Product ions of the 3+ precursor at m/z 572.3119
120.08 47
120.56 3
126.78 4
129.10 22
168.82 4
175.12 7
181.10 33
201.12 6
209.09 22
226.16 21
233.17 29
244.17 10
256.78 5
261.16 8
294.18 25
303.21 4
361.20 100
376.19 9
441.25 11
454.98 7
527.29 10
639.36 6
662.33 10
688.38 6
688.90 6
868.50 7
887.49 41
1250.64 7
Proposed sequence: EPLFLDLPKSVDWR, fairly high, 90%
Mods: none
Calculated mass: 1713.9090 Da
Precursor mass error: +2.8 ppm
Share of listed intensity explained: 66%
Bond coverage: 5 of 13
Protein match: Cathepsin L2 (CTSV, O60911)
Position in protein: 108-121
Annotated peaks:
120.08 47 imm. F
120.56 3 none
126.78 4 none
129.10 22 none
168.82 4 none
175.12 7 y1
181.10 33 none
201.12 6 none
209.09 22 b2-H2O
226.16 21 internal PK
233.17 29 internal LF-CO
244.17 10 none
256.78 5 none
261.16 8 internal LF
294.18 25 none
303.21 4 none
361.20 100 y2
376.19 9 internal FLD
441.25 11 none
454.98 7 none
527.29 10 internal PKSVD
639.36 6 none
662.33 10 y5
688.38 6 y11++
688.90 6 none
868.50 7 none
887.49 41 y7
1250.64 7 none

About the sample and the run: Sample: Homo sapiens. Digested with trypsin. The technique used to fragment the peptides was HCD.